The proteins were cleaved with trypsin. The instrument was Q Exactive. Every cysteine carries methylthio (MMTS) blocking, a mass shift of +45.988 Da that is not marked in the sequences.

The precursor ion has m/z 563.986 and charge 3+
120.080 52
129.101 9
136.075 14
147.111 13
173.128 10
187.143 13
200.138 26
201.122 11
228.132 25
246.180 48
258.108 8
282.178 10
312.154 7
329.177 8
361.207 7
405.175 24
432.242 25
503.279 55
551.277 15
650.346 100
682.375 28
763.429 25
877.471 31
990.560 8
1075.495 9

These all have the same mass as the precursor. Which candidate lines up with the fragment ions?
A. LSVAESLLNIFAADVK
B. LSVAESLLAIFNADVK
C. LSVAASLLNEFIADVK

It's A: LSVAESLLNIFAADVK.

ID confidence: 0.99
Marked peaks: 147.11 y1, 246.18 y2, 361.21 y3, 432.24 y4, 503.28 y5, 650.35 y6, 763.43 y7, 877.47 y8, 990.56 y9, 201.12 b2, 129.10 y1-H2O, 282.18 b3-H2O, 682.38 b7-H2O, 173.13 a2, 200.14 internal LN-CO, 228.13 internal LN, 258.11 internal AAD, 405.18 internal FAAD, 120.08 F immonium